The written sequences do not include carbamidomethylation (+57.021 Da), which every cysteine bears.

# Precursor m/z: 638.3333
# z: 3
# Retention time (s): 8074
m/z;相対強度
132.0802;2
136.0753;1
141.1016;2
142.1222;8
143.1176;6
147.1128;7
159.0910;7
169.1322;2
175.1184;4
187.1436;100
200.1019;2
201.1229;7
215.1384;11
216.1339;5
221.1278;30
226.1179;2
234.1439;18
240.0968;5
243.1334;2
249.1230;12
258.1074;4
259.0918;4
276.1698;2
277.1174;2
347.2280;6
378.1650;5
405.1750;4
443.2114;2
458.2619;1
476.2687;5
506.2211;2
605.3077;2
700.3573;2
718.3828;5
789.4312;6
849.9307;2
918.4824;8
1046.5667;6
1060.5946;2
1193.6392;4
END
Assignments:
a_2+ 187.1436
int(TF-CO) 221.1278
y_2+ 234.1439
int(TF) 249.1230
b_2+ 215.1384
y_8+ 918.4824
y_1+ 147.1128
int(LS) 201.1229
y_3+ 347.2280
y_7+ 789.4312
y_9+ 1046.5667
y_2-H2O+ 216.1339
int(TFE) 378.1650
int(EQ-H2O) 240.0968
y_4+ 476.2687
int(EQ) 258.1074
y_10+ 1193.6392
int(FEQ) 405.1750
int(EE) 259.0918
y_14++ 849.9307
int(LE) 243.1334
y_5+ 605.3077
int(TFEQ) 506.2211
int(FK) 276.1698
int(EALE) 443.2114
int(FE) 277.1174
y_4-H2O+ 458.2619
Putative IDs:
- TITFEQFKEALEELSK [very high]
Modifications: none
Monoisotopic mass: 1911.9830 Da
Error: -2.6 ppm
Bond coverage: 10 of 15
From protein: Tubulin polymerization promoting protein (TPPP, A0ABI7VPM0)
Taxon: Felis catus
Neutral mass: 1911.978 Da

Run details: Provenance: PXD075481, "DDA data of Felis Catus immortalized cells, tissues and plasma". The sample is from Felis catus. Recorded for this sample: material: brain tissue; health: healthy. The sample was digested using trypsin. Instrument used: Q Exactive HF. Fragmentation used: HCD.